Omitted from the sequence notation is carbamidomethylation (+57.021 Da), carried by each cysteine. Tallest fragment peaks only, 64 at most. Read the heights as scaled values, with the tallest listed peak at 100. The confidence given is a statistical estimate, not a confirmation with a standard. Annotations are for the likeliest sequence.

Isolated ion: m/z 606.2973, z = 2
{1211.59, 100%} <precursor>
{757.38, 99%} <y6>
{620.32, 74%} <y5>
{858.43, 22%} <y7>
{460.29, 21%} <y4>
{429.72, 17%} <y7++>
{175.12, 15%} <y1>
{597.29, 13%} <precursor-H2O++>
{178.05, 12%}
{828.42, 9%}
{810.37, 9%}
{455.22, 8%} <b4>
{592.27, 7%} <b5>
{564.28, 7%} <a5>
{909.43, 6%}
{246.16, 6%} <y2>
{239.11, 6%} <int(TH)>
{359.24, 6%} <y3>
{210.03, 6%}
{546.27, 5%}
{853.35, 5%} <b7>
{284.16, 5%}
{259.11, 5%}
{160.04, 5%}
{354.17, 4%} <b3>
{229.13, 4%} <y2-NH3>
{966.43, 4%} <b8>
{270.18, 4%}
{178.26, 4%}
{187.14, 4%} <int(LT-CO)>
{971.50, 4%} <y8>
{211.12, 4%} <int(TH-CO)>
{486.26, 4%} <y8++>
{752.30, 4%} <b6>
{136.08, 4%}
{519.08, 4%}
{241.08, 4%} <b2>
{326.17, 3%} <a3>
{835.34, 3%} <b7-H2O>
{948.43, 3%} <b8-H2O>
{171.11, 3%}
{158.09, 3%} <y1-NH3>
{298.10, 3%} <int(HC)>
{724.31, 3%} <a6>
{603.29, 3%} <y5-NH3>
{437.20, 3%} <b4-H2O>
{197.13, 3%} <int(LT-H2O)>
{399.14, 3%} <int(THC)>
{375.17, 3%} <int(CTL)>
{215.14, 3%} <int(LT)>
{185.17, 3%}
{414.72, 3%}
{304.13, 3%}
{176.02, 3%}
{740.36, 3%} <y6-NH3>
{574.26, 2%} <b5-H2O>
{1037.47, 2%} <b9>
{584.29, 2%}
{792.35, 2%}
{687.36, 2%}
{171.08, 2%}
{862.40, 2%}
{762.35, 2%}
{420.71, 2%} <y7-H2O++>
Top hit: [Gln->pyro-Glu]-QELTHCTLAR
Probability correct: 99%
Modified residues: cyclisation to pyroglutamate on the N-terminus; Share of listed intensity explained: 83%; Bond coverage: 8 of 9; Species: Mus musculus

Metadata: Sample species: Mus musculus. Mouse spermatogonial stem cells were differentiated in vitro for 48 h by co-culture with testicular somatic cells, and lysates were used for pull-down with biotinylated histone H3 peptides. Unmodified H3, H3K9me2 and H3S10ph peptide baits (three replicates each) were compared to identify modification-specific binding proteins. Sample conditions: strain: EGFP-SSC cell line; material: spermatogonial stem cell lysate; treatment: H3K9me2 peptide bait; time: 48 h differentiation co-culture; extract: biotin-streptavidin peptide pull-down, on-bead digest. The digestion used trypsin. Instrument: Orbitrap Fusion Lumos. Where isotope peaks gave a fragment's charge, it was converted to its singly charged m/z.